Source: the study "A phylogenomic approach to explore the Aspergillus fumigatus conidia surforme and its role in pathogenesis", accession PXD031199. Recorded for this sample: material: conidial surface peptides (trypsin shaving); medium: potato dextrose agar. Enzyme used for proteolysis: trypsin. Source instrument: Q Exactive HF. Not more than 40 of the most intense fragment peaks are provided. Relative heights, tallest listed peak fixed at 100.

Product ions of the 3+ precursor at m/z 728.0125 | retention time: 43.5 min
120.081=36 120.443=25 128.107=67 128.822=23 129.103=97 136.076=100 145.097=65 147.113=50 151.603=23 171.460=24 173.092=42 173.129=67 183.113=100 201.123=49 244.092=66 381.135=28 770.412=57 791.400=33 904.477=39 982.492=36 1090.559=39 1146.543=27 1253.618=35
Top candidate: VTAGDAGNGADYWISRQEGSK
Chance of being right: 90%
Runners-up: none
PTMs: none
Share of listed intensity explained: 69%
Bond coverage: 6 of 20
Protein match: N-acetylglucosaminylphosphatidylinositol deacetylase (AFUA_8G00630, Q4WB08)
Protein positions: 53-73
Measured neutral mass: 2181.016 Da
Cleavage: one end was not made by the enzyme
Residues whose order the peaks leave open: V1-T2, A3-D11, S15-S20
Explained peaks: 147.11 y1 +K | 791.40 y7 | 904.48 y8 +I | 1090.56 y9 +W | 1253.62 y10 +Y | 201.12 b2 +VT | 129.10 y1-H2O | 183.11 b2-H2O | 173.13 a2 | 145.10 internal TA-CO | 173.09 internal TA | 244.09 internal AGD | 136.08 imm Y